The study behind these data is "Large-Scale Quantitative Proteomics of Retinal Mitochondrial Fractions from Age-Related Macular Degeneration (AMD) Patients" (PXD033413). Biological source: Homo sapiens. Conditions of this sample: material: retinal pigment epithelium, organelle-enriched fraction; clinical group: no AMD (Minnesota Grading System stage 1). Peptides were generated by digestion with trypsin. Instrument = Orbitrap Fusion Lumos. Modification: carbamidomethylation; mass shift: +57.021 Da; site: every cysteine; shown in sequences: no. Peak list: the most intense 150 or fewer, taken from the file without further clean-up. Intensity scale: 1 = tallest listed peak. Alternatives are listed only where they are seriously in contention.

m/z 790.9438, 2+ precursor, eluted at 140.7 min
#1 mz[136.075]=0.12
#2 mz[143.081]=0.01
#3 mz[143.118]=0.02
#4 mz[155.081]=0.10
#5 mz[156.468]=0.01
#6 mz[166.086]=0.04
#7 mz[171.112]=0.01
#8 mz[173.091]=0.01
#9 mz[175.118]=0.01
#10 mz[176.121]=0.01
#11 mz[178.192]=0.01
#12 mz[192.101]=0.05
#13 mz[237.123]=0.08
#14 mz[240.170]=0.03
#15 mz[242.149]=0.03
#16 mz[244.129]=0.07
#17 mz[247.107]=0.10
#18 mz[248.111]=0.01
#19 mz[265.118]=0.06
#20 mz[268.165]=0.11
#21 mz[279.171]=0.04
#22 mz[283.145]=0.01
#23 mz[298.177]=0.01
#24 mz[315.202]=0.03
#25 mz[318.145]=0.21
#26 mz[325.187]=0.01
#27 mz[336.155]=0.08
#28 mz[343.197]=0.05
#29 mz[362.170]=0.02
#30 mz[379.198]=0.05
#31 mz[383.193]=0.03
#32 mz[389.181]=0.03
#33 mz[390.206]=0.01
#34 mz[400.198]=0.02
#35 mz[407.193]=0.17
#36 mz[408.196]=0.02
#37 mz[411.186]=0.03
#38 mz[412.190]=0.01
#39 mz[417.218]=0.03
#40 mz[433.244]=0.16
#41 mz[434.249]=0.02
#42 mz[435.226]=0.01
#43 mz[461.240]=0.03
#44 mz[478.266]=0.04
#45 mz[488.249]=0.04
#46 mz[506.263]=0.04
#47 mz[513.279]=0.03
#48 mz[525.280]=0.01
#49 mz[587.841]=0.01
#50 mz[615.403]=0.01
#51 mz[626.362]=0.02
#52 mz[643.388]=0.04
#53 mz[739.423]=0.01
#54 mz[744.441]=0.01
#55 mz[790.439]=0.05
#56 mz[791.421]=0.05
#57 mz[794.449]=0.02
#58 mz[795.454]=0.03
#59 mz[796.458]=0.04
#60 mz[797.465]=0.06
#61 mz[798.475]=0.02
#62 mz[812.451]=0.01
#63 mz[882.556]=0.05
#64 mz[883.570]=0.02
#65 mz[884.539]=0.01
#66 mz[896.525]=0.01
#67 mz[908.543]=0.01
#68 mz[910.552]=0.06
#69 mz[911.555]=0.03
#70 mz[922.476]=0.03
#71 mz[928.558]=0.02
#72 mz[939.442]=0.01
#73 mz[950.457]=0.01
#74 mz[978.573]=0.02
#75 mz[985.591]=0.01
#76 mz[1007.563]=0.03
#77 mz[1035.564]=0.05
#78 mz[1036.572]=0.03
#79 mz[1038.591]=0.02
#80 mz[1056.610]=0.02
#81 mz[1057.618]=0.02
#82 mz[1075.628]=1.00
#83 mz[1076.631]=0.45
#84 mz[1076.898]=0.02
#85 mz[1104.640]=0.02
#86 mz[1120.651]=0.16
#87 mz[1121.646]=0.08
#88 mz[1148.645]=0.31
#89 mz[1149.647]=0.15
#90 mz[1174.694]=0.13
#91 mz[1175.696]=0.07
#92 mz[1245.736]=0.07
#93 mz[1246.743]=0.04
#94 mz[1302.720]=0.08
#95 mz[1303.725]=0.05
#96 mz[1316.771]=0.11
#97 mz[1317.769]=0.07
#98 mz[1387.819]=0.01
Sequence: YTAAVPYRLLPGIF
Assignment confidence: high, 99%
Modifications: none; Formula: C78H117N17O18; Calculated monoisotopic mass: 1579.8762 Da; Explained intensity: 80%; Bonds covered: 10 of 13; Species: Homo sapiens; Order taken from the database: Y1-T2, Y7-R8, P11-G12
Fragment assignments:
1075.628,y9
1076.631,y9 isotope
1148.645,b10
318.145,b3-H2O
407.193,b4
1120.651,a10
433.244,y4
1149.647,b10 isotope
1174.694,y10
136.075,immonium Y
1316.771,y12
268.165,AVP internal
247.107,b2-H2O
155.081,PG internal
336.155,b3
1302.720,b12
1121.646,a10 isotope
237.123,a2
1175.696,y10 isotope
244.129,TAA internal
1245.736,y11
1317.769,y12 isotope
265.118,b2
343.197,TAAV internal
379.198,a4
1303.725,b12 isotope
1035.564,b9
1246.743,y11 isotope
488.249,b5-H2O
478.266,a5
643.388,PYRLL internal
279.171,y2
166.086,y1
506.263,b5
1007.563,a9
389.181,b4-H2O
922.476,b8
1036.572,b9 isotope
242.149,AAV internal
434.249,y4 isotope
408.196,b4 isotope
143.118,AV-CO internal
978.573,y8
173.091,TA internal
171.112,AV internal
248.111,b2-H2O isotope
143.081,AA internal